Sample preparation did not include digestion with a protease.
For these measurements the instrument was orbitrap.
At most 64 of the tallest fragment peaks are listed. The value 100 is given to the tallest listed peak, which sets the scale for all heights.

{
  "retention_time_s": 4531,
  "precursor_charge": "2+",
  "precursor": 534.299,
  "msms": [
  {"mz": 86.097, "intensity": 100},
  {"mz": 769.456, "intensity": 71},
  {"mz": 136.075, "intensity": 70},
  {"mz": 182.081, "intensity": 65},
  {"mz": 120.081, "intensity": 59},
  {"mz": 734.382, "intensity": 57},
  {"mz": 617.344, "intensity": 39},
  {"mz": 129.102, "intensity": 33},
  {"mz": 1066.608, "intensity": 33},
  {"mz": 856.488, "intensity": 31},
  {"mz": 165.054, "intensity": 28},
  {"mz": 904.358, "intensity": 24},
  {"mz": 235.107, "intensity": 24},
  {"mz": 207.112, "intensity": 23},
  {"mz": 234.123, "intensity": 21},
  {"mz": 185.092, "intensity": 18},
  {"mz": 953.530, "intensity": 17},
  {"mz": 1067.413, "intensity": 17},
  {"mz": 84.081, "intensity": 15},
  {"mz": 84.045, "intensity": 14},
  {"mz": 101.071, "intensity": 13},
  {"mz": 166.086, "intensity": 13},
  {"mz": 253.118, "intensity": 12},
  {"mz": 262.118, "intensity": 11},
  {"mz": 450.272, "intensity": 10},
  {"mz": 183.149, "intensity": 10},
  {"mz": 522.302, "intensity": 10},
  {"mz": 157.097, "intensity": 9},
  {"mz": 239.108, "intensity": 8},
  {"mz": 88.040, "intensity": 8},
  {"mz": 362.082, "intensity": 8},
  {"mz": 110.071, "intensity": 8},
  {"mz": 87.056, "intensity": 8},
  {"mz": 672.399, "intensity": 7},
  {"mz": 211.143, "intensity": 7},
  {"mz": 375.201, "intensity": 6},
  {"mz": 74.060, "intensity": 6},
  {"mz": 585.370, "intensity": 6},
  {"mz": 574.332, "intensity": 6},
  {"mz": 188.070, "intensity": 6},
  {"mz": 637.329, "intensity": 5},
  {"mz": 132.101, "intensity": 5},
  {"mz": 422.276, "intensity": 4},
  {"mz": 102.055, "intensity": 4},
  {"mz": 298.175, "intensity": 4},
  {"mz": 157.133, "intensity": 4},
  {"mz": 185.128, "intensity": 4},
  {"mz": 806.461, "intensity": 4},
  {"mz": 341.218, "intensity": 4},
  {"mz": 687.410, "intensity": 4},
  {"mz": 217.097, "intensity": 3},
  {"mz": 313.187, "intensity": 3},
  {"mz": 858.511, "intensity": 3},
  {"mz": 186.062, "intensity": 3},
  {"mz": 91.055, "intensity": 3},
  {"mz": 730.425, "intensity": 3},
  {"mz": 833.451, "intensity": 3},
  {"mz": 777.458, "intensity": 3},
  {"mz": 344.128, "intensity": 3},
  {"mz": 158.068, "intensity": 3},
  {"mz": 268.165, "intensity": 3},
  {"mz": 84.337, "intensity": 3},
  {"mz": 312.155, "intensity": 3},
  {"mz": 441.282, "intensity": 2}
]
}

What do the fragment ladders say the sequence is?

The 2+ precursor ion, m/z 534.299, has neutral mass 1066.583 Da.

y ions read from the C-terminal end; the starting point is water plus a proton (19.018):
y1 182.081: +163.063 = Y
y2 253.118: +71.037 = A
y 806.461: +553.343 = a stretch of undetermined residues
y 953.530: +147.069 = F
Subtract the last y ion from the whole peptide (MH+): 114.06 = N

We read the b series from the N-terminus, starting from a proton (1.007):
b2 262.118: +261.111 = possibly F + N (order not shown)
b3 375.201: +113.083 = L/I
b5 574.332: +199.131 = possibly A + K (order not shown)
b6 687.410: +113.078 = L/I
Beyond the last b ion, up to the whole peptide (MH+, less water): 362.17 = a stretch of undetermined residues

Between the cleavages of b 687.410 and y 253.118, by the precursor mass: 128.07 = Q

Putting the steps together: NFL{199.131}LQAY. This is not a full sequence. Mass does not tell L from I, so L stands for either.

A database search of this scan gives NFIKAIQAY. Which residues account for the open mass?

Gap 199.131 -> KA (199.132)
Its calculated mass is 1066.581 Da, and the precursor gives 1066.583.

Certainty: 0.99
Marked peaks: 182.081 y1 | 253.118 y2 | 806.461 y7 | 953.530 y8 | 262.118 b2 | 375.201 b3 | 574.332 b5 | 687.410 b6 | 235.107 y2-18 | 87.056 a1 | 234.123 a2 | 313.187 internal AIQ | 441.282 internal KAIQ | 84.045 imm. Q-17 | 84.081 imm. K-17 | 86.097 imm. L/I | 101.071 imm. Q | 120.081 imm. F | 136.075 imm. Y
Looks chimeric with: LPSPSPRISL, 2+, precursor 533.82. Ions: 132.101 y1 | 211.143 b2 | 298.175 b3 | 585.370 y5 | 672.399 y6 | 769.456 y7 | 856.488 y8